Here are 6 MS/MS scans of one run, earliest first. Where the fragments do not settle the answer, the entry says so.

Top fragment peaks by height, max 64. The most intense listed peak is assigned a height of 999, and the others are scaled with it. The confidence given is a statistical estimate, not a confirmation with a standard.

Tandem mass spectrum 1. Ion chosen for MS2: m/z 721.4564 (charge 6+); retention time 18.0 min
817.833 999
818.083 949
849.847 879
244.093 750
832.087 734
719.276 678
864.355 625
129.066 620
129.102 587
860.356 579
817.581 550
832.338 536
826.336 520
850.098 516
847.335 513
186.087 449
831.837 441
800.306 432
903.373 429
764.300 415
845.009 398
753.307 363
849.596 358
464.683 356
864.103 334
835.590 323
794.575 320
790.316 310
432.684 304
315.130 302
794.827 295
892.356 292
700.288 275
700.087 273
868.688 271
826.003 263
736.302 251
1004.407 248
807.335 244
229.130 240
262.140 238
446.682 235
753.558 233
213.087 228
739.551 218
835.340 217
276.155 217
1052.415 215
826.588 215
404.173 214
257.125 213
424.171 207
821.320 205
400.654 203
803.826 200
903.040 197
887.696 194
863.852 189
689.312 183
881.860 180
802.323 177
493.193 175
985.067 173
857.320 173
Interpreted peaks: -
Candidate peptides: no reliable match
Precursor neutral mass: 4322.695 Da

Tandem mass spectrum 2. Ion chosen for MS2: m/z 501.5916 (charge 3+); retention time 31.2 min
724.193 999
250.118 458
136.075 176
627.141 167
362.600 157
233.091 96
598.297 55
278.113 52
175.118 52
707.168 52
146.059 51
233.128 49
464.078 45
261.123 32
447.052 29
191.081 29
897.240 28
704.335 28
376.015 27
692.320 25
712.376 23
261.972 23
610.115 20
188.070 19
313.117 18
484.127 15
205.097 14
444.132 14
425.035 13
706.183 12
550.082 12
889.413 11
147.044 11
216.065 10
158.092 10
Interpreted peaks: y7 = 692.320, b6 = 712.376, b11-NH3^2 = 598.297
Candidate peptides:
- HQSFVLVGE[Carbamidomethyl]TGSGK | less likely
Precursor neutral mass: 1501.753 Da

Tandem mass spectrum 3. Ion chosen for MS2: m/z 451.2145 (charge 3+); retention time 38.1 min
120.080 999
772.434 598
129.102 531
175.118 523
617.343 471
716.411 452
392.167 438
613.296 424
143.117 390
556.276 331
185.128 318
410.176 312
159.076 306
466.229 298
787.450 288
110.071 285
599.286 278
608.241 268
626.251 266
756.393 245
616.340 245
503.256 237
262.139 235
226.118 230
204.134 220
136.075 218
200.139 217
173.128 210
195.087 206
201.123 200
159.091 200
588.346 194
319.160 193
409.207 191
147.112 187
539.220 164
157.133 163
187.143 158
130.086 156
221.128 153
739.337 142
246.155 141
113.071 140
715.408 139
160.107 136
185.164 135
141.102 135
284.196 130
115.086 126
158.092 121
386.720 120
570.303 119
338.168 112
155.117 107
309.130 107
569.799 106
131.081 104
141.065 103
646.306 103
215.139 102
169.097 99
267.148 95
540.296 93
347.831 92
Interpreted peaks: y1 = 147.112, y2 = 319.160, y3 = 466.229, y4 = 613.296, b2 = 195.087, b4 = 309.130, b5 = 410.176, b6 = 539.220, b7 = 626.251, b8 = 739.337, y1-H2O = 129.102, y1-NH3 = 130.086, b5-H2O = 392.167, b7-H2O = 608.241, H immonium = 110.071, F immonium = 120.080
Candidate peptides:
- HGGGTESLFFD[Carbamidomethyl]K | more likely than not
Precursor neutral mass: 1350.622 Da

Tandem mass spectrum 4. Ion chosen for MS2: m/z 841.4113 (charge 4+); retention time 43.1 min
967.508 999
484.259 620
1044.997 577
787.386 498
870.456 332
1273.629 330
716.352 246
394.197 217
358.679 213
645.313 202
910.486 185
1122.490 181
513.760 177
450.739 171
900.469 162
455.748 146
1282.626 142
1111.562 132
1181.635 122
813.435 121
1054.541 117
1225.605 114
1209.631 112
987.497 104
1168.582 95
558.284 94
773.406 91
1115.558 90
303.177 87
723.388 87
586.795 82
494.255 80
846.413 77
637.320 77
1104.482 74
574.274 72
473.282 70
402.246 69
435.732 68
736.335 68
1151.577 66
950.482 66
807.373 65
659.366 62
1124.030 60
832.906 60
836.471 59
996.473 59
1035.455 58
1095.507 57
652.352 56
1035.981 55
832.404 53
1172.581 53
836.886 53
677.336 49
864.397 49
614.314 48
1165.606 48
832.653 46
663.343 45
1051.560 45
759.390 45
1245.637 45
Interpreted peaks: y25^2 = 1273.629, b6 = 716.352, b6^2 = 358.679, b9 = 987.497, b9^2 = 494.255, b10 = 1115.558, b10^2 = 558.284, b11 = 1172.581, b11^2 = 586.795
Candidate peptides:
- KLADQC[Carbamidomethyl]TGLQGFLVFHSFGGGTGSGFTSLLME | about even
Precursor neutral mass: 3361.616 Da

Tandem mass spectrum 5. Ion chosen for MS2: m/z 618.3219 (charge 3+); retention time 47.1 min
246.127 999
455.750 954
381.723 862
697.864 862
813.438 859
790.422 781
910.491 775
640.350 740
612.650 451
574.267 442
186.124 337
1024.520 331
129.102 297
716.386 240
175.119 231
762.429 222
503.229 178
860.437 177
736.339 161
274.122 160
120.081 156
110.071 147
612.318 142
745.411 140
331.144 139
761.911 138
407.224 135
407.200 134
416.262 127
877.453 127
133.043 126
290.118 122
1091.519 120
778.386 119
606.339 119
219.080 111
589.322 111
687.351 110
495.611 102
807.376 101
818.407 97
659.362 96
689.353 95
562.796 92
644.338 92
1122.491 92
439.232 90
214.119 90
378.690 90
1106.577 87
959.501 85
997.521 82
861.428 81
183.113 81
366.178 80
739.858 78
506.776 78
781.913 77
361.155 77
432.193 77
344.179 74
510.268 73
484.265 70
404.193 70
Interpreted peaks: y1 = 175.119, y6^2 = 381.723, y7^2 = 439.232, y11^2 = 640.350, y12^2 = 697.864, y13^2 = 761.911, y14^2 = 790.422, b2 = 274.122, b3 = 331.144, b5 = 574.267, b10 = 1091.519, y4-NH3 = 589.322, y6-NH3 = 745.411, y7-NH3 = 860.437, y8-NH3 = 959.501, y9-NH3 = 1106.577, y12-NH3^2 = 689.353, y14-NH3^2 = 781.913, a1 = 133.043, a2 = 246.127, p-H2O^3 = 612.318, p-NH3^3 = 612.650, internal GK = 186.124, F immonium = 120.081
Candidate peptides:
- C[Carbamidomethyl]LGKN[Deamidated]GVFVDGVFQRR | almost certain
Mods: carbamidomethylation on C1 and deamidation on N5
Error: +1.3 ppm
Cleavages seen: 7 of 15
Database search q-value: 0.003
Precursor neutral mass: 1851.944 Da
Order not fixed by the main ion series: C1-L2, G6-V9, G11-R15

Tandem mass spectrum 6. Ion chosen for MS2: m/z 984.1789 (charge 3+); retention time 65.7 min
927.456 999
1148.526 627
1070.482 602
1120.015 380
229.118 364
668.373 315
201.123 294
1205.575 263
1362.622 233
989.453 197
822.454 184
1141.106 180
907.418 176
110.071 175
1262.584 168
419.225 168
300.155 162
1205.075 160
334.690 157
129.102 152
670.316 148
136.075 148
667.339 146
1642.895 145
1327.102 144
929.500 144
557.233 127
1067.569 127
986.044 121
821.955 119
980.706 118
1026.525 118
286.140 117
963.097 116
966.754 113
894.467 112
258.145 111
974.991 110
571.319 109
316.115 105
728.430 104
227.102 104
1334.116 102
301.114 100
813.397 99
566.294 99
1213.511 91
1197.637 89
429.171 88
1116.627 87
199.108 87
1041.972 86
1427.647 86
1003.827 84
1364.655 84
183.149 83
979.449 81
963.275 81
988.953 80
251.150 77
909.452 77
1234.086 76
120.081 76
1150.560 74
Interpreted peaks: y7 = 728.430, y11 = 1116.627, y17 = 1642.895, y17^2 = 821.955, y19^2 = 929.500, y20^2 = 986.044, y21^2 = 1067.569, y22^2 = 1141.106, y23^2 = 1197.637, b2 = 301.114, b3 = 429.171, b4 = 557.233, b5 = 670.316, y1-H2O = 129.102, F immonium = 120.081, Y immonium = 136.075, y17^2 isotope = 822.454
Candidate peptides:
- NE[Carbamidomethyl]QQLFYISQPGSSVVTSLSPGEAVKK | less likely
- [Carbamidomethyl]-NEQQLFYISQPGSSVVTSLSPGEAVKK | less likely
The site of the modification is ambiguous.
Precursor neutral mass: 2949.515 Da

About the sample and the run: Taxonomy: Homo sapiens. Conditions of this sample: material: immunoprecipitated FOXK2 protein; extract: FOXK2 immunoprecipitation, S-Trap digest. The protease used was trypsin. MS2 spectra: HCD, acquired on Orbitrap Fusion Lumos.